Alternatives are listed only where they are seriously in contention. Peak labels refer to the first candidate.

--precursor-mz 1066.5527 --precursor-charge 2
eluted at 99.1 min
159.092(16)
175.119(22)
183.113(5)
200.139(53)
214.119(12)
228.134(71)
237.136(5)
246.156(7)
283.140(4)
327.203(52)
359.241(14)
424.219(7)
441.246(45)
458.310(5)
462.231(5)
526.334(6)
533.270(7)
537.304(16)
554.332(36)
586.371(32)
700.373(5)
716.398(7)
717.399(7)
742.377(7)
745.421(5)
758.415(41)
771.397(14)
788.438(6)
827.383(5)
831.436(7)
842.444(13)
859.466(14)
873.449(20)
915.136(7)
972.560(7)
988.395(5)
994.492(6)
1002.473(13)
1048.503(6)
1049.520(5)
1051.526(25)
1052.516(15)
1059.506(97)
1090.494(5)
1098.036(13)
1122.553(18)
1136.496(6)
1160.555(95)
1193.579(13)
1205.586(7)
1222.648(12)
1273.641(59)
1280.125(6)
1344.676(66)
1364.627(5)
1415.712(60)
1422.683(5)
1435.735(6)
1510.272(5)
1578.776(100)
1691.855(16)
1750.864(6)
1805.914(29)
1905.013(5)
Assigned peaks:
175.119  y1 +R
246.156  y2 +A
359.241  y3 +L
458.310  y4 +V
586.371  y5 +Q
758.415  y7 +GD
873.449  y8 +N[+0.9840]
1059.506  y10 +GE
1160.555  y11 +T
1273.641  y12 +L
1344.676  y13 +A
1415.712  y14 +A
1578.776  y15 +Y
1691.855  y16 +I
1805.914  y17 +N
228.134  b2 +NL
327.203  b3 +V
441.246  b4 +N
554.332  b5 +I
717.399  b6 +Y
788.438  b7 +A
859.466  b8 +A
972.560  b9 +L
424.219  b4-NH3
537.304  b5-NH3
700.373  b6-NH3
771.397  b7-NH3
842.444  b8-NH3
200.139  a2
526.334  a5
214.119  internal-VN
Proposed peptides:
#1 NLVNIYAALTGEN[+0.9840]GDQVLAR (99%)
Elemental formula: C92H150N26O32; Calculated monoisotopic mass: 2131.0909 Da; Bonds covered: 16 of 19; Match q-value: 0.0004; Protein's organism: Paracoccus denitrificans; Order not fixed by the main ion series: N1-L2, G11-E12, G14-D15

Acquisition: The sample was obtained from Paracoccus denitrificans SD1. Sample conditions: material: cells. Protein cleavage by trypsin. The mass spectrometer used was Orbitrap Exploris 480, with HCD as the fragmentation method.